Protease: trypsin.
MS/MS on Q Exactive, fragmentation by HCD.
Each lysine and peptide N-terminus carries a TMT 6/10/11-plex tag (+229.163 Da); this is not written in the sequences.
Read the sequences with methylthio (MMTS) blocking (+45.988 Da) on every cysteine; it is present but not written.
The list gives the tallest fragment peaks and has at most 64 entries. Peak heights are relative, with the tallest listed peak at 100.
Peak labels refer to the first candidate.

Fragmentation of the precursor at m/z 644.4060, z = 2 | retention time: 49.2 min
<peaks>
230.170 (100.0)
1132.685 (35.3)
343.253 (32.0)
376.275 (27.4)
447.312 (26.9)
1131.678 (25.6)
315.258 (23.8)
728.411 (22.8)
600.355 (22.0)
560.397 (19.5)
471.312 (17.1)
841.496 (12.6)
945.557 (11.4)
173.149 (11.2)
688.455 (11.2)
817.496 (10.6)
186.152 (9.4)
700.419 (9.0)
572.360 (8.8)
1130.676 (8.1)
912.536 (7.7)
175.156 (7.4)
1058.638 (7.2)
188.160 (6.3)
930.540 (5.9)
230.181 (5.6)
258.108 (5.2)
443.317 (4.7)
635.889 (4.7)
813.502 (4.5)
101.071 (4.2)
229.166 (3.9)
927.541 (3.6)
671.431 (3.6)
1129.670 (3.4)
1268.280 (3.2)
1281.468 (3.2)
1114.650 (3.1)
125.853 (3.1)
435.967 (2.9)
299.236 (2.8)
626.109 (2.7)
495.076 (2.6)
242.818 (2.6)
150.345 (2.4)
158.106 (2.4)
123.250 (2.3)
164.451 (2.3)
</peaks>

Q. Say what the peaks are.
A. 376.275 y1+; 447.312 y2+; 560.397 y3+; 688.455 y4+; 817.496 y5+; 945.557 y6+; 343.253 b1+; 471.312 b2+; 600.355 b3+; 728.411 b4+; 841.496 b5+; 912.536 b6+; 671.431 y4-NH3+; 927.541 y6-H2O+; 315.258 a1+; 443.317 a2+; 572.360 a3+; 700.419 a4+; 813.502 a5+; 635.889 precursor-NH3++; 258.108 int QE; 101.071 imm(Q); 230.170 whole tag

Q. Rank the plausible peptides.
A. LQEQLAK
Confidence: 0.99

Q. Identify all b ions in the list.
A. b1, b2, b3, b4, b5 and b6.

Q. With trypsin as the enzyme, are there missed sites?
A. Missed cleavages: none.

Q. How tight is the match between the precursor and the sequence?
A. Using the theoretical m/z of 644.4055, one obtains an error of +0.8 ppm.